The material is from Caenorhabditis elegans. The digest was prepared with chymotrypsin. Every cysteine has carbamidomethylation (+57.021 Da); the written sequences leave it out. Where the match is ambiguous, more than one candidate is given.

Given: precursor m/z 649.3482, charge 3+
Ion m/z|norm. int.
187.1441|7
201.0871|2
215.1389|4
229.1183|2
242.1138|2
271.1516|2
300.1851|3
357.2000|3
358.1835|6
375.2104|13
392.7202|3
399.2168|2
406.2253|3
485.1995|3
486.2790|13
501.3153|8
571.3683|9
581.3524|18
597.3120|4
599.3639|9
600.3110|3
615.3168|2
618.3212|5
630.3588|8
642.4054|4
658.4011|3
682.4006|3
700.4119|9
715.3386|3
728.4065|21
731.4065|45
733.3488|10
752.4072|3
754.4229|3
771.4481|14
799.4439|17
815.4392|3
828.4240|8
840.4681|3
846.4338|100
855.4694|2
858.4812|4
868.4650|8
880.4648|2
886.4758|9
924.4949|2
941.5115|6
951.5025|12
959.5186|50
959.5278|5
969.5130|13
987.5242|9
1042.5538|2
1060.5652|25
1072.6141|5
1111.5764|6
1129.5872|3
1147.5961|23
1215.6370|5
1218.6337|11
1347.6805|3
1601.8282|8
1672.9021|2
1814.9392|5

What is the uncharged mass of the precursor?
1945.023 Da [(m/z − 1.00728) × 3].

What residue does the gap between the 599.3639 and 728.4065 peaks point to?
The peaks are 129.0426 apart, matching glutamate (E) with residue mass 129.0426.

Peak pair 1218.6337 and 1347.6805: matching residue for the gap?
The gap is 129.0468, which matches glutamate (E), residue mass 129.0426.

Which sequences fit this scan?
* RNSKLEASTIDTERVNL | confident, 99%

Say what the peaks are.
y7 at 846.4338 | y8 at 959.5186 | y6 at 731.4065 | y9 at 1060.5652 | y10 at 1147.5961 | b6 at 728.4065 | b5-H2O at 581.3524 | b7 at 799.4439 | a7 at 771.4481 | b4 at 486.2790 | b9-H2O at 969.5130 | y11 at 1218.6337 | b8 at 886.4758 | b9 at 987.5242 | a6 at 700.4119 | a5 at 571.3683 | b5 at 599.3639 | y5 at 630.3588 | b14 at 1601.8282 | y4 at 501.3153 | b8-H2O at 868.4650 | y7-H2O at 828.4240 | internal TI-CO at 187.1441 | y8-H2O at 941.5115 | b3 at 358.1835 | b11 at 1215.6370 | a9 at 959.5278 | b16 at 1814.9392 | a8 at 858.4812 | y16^3+ at 597.3120 | internal TI at 215.1389 | b5^2+ at 300.1851 | y12 at 1347.6805 | y10-H2O at 1129.5872 | y6-H2O^2+ at 357.2000 | y2-NH3 at 229.1183 | b2 at 271.1516 | y9-H2O at 1042.5538 | internal EA at 201.0871